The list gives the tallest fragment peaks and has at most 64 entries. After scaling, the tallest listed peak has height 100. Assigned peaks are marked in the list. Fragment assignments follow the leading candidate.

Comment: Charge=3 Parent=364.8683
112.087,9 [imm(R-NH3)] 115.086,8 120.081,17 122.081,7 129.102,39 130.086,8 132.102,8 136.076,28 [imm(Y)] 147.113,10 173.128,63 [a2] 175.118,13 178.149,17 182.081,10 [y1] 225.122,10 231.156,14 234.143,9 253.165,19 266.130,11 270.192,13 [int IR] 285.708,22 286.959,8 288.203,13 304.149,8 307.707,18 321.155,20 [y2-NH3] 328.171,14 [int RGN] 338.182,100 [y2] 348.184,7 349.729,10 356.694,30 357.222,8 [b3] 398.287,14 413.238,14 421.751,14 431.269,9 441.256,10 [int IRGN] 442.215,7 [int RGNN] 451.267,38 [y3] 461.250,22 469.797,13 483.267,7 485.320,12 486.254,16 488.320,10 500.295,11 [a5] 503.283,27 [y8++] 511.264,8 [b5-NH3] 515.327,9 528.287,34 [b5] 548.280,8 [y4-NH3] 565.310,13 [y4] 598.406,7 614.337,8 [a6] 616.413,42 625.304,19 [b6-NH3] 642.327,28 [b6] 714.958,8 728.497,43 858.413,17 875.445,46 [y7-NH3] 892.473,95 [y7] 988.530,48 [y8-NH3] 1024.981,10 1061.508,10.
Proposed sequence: SIRGNNIRY
Assignment confidence: 0.99
Modifications: none
Formula: C46H77N17O14
Precursor mass error: -0.5 ppm
Bond coverage: 7 of 8
From protein: Small nuclear ribonucleoprotein Sm D1 (SNRPD1, P62314)
Residues: 59-67
Taxon: Homo sapiens
Neutral mass: 1091.583 Da

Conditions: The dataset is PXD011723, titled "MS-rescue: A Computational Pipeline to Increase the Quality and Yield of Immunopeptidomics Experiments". The biological material was derived from Homo sapiens. The peptides went into the measurement without being digested by a protease. Instrument used: Orbitrap Fusion Lumos.